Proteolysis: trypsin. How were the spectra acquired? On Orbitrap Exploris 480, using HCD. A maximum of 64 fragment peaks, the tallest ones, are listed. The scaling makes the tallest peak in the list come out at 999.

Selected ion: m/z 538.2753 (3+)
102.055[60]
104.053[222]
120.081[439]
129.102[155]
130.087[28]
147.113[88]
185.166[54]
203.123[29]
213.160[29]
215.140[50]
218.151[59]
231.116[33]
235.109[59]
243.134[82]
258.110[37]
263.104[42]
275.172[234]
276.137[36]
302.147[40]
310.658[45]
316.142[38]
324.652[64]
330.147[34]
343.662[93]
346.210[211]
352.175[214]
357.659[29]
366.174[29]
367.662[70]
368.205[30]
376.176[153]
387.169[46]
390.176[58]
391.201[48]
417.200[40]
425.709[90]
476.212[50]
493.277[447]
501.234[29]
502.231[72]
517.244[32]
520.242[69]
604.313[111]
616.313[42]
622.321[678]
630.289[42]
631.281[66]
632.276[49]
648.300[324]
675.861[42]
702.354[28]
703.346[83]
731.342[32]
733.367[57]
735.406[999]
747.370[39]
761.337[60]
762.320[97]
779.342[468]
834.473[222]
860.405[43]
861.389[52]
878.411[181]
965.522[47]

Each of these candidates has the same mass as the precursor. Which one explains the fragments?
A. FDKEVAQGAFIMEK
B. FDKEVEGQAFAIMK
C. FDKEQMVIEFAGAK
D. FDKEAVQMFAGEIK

FDKEQMVIEFAGAK, listed as C.

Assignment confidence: 99%
Peak assignments: 147.113 y1 | 218.151 y2 | 275.172 y3 | 346.210 y4 | 493.277 y5 | 622.321 y6 | 735.406 y7 | 368.205 y7++ | 834.473 y8 | 965.522 y9 | 675.861 y12++ | 733.367 y13++ | 263.104 b2 | 391.201 b3 | 520.242 b4 | 648.300 b5 | 324.652 b5++ | 779.342 b6 | 390.176 b6++ | 878.411 b7 | 129.102 y1-H2O | 130.087 y1-NH3 | 604.313 y6-H2O | 502.231 b4-H2O | 630.289 b5-H2O | 631.281 b5-NH3 | 316.142 b5-NH3++ | 761.337 b6-H2O | 762.320 b6-NH3 | 860.405 b7-H2O | 861.389 b7-NH3 | 235.109 a2 | 185.166 int VI-CO | 203.123 int MV-CO | 213.160 int VI | 215.140 int IE-CO | 231.116 int MV | 243.134 int IE | 258.110 int EQ | 276.137 int FAG | 501.234 int DKEQ | 517.244 int KEQM | 102.055 immonium E | 104.053 immonium M | 120.081 immonium F